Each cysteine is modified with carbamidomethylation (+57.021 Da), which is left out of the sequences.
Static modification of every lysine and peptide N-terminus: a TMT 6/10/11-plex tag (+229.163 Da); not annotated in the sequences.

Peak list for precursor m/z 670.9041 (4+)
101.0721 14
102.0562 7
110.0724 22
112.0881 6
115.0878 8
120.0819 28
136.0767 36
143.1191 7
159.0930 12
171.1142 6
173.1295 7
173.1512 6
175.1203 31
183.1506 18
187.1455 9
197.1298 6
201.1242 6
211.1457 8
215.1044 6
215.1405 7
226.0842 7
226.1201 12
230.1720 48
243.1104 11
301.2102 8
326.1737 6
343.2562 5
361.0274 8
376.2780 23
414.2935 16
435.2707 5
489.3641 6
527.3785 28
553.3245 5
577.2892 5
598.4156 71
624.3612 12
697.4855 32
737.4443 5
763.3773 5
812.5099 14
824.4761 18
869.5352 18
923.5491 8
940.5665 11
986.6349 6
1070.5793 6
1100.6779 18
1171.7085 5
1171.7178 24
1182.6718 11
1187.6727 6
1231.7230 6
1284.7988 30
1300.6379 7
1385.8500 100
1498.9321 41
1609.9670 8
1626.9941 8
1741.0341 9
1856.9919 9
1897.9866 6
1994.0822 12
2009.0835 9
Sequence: ALLAVDGANQITLANQIVNKR (99%)
Elemental formula: C112[13C]8H208N32[15N]2O34 | Precursor mass error: +2.7 ppm | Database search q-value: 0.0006 | Taxon: Cupriavidus necator
Peak annotations:
101.0721 14 imm(Q)
102.0562 7 unassigned
110.0724 22 unassigned
112.0881 6 imm(R-NH3)
115.0878 8 unassigned
120.0819 28 unassigned
136.0767 36 unassigned
143.1191 7 internal AV-CO
159.0930 12 unassigned
171.1142 6 internal AV
173.1295 7 unassigned
173.1512 6 unassigned
175.1203 31 y1
183.1506 18 unassigned
187.1455 9 internal IT-CO
197.1298 6 internal IT-H2O
201.1242 6 unassigned
211.1457 8 unassigned
215.1044 6 internal VD
215.1405 7 internal IT
226.0842 7 unassigned
226.1201 12 unassigned
230.1720 48 whole tag
243.1104 11 internal NQ
301.2102 8 b1
326.1737 6 unassigned
343.2562 5 unassigned
361.0274 8 unassigned
376.2780 23 unassigned
414.2935 16 b2
435.2707 5 unassigned
489.3641 6 unassigned
527.3785 28 b3
553.3245 5 unassigned
577.2892 5 unassigned
598.4156 71 b4
624.3612 12 unassigned
697.4855 32 b5
737.4443 5 unassigned
763.3773 5 unassigned
812.5099 14 b6
824.4761 18 unassigned
869.5352 18 b7
923.5491 8 unassigned
940.5665 11 b8
986.6349 6 y6
1070.5793 6 unassigned
1100.6779 18 y7
1171.7085 5 y8
1171.7178 24 unassigned
1182.6718 11 b10
1187.6727 6 unassigned
1231.7230 6 unassigned
1284.7988 30 y9
1300.6379 7 unassigned
1385.8500 100 y10
1498.9321 41 y11
1609.9670 8 y12-NH3
1626.9941 8 y12
1741.0341 9 y13
1856.9919 9 unassigned
1897.9866 6 unassigned
1994.0822 12 unassigned
2009.0835 9 unassigned

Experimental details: Taxon: Cupriavidus necator H16. Recorded for this sample: strain: H16; material: cells. The digesting enzyme was trypsin. Measured on Q Exactive. The peak lists were processed by MaxQuant, which moves fragments of known charge to their 1+ m/z.